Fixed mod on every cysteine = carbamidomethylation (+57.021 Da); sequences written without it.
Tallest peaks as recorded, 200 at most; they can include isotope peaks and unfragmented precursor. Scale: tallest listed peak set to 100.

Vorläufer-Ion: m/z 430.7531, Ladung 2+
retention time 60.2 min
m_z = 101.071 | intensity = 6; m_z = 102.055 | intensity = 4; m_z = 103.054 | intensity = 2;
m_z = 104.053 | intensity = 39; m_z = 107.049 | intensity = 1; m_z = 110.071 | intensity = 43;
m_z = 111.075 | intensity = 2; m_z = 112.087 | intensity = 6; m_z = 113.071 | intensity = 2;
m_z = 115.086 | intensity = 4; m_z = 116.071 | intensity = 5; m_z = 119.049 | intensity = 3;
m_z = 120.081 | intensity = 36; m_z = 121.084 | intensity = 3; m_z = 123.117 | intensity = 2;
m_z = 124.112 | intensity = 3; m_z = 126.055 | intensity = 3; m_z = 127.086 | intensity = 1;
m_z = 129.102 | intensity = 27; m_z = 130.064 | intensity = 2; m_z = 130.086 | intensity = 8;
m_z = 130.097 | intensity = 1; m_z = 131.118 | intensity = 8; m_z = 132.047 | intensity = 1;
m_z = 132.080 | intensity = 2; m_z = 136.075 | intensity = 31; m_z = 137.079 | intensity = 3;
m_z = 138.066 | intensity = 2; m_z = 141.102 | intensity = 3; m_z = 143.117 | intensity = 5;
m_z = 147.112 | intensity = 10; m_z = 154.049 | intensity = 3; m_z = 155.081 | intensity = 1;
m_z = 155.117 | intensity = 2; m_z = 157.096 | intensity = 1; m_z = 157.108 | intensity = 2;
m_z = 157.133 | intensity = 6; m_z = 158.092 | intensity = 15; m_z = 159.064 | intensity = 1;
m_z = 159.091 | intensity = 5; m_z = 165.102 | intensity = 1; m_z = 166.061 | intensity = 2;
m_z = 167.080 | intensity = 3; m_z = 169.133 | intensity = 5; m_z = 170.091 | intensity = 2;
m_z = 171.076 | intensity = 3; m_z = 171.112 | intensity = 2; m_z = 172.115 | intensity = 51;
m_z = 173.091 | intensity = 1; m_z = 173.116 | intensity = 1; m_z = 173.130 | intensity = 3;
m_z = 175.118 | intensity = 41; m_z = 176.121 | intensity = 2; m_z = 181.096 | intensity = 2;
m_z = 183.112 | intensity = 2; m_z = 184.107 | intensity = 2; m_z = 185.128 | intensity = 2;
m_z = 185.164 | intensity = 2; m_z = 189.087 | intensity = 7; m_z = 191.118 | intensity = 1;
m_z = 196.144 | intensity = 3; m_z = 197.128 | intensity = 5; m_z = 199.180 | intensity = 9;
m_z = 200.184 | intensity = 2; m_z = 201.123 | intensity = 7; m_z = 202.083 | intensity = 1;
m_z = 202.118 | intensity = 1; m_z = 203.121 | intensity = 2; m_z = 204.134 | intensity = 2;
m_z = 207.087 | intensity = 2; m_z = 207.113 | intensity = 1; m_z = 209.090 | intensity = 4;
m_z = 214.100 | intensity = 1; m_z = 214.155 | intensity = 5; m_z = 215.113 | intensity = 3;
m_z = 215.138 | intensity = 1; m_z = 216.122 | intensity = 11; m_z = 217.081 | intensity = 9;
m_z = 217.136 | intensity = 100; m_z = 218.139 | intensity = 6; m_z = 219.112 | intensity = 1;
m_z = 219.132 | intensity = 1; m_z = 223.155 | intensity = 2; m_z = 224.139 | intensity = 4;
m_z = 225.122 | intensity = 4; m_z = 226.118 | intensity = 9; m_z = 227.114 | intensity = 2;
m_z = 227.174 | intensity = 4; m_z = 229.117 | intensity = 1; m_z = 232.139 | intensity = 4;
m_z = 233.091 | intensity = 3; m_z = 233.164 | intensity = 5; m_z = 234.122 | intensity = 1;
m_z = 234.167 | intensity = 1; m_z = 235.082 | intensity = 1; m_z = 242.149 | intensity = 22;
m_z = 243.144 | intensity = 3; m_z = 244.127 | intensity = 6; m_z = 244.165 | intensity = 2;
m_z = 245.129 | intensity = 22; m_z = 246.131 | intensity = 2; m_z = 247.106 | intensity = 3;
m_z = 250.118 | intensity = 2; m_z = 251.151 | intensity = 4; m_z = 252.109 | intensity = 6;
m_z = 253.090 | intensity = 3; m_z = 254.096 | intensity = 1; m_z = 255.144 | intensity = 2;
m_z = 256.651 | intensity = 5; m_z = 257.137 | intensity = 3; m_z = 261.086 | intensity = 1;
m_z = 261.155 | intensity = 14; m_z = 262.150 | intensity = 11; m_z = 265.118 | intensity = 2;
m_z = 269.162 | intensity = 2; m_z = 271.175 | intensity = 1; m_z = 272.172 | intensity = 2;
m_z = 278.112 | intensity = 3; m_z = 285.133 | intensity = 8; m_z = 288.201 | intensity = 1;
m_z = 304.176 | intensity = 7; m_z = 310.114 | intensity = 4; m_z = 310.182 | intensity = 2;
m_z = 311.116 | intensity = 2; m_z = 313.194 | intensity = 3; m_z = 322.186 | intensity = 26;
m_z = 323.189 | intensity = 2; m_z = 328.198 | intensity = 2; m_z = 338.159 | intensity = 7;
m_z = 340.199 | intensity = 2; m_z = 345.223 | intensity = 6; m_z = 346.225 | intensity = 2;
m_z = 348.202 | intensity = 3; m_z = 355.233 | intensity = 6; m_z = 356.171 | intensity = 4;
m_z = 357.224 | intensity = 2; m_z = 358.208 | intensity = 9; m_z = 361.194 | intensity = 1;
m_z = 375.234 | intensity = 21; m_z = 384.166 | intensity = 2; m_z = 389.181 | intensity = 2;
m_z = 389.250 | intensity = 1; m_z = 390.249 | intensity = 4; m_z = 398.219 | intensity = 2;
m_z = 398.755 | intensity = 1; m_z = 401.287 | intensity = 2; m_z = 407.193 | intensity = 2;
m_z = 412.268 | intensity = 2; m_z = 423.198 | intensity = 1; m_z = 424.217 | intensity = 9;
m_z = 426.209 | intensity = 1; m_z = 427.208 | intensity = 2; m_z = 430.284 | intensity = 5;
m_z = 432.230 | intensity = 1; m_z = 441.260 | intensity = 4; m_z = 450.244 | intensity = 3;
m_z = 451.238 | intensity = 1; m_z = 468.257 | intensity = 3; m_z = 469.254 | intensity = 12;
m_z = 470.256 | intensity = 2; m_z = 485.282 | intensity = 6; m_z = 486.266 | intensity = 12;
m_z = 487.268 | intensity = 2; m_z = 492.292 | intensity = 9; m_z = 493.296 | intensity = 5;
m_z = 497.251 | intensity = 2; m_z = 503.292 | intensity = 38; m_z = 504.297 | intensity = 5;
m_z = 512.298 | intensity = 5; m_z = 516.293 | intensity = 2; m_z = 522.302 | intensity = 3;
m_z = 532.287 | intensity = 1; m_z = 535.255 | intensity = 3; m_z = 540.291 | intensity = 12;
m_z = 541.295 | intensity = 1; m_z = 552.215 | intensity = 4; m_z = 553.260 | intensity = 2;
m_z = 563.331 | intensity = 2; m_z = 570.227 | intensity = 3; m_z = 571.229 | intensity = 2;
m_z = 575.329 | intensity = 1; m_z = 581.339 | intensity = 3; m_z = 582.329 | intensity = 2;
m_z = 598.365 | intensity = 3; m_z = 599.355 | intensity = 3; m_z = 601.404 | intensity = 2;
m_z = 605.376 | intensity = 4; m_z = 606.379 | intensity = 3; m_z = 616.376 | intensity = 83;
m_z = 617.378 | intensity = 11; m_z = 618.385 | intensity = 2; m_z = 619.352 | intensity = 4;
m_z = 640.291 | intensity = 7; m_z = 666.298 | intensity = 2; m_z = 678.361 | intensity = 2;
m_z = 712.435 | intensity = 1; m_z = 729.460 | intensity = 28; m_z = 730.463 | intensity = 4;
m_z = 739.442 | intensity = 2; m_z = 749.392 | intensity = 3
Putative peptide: MLLQLSR (secure, 99%)
Formula: C37H69N11O10S | Calculated monoisotopic mass: 859.4950 Da | Precursor mass error: -3.8 ppm | Bonds covered: 6 of 6 | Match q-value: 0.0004 | Observed mass: 859.492 Da
Fragment ions: 217.136 a2; 616.376 y5; 175.118 y1; 104.053 imm. M; 503.292 y4; 729.460 y6; 242.149 int. LQ; 245.129 b2; 375.234 y3; 158.092 y1-NH3; 262.150 y2; 617.378 y5 M+1; 358.208 y3-NH3; 199.180 int. LL-CO; 201.123 int. LS; 485.282 y4-H2O; 101.071 imm. Q; 355.233 int. LLQ; 112.087 imm. R-NH3; 218.139 a2 M+1; 214.155 int. LQ-CO; 504.297 y4 M+1; 730.463 y6 M+1; 227.174 int. LL; 243.144 y4-H2O++; 598.365 y5-H2O; 599.355 b5; 618.385 y5 M+2; 176.121 y1 M+1; 357.224 y3-H2O; 582.329 b5-NH3; 246.131 b2 M+1; 157.108 y1-H2O; 183.112 int. LS-H2O; 200.184 int. LL-CO M+1; 712.435 y6-NH3

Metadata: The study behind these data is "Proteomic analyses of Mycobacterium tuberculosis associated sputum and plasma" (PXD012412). Species listed for the study: Mycobacterium tuberculosis and Homo sapiens. The digesting enzyme was trypsin. For these measurements the instrument was Q Exactive and fragmentation was done by HCD.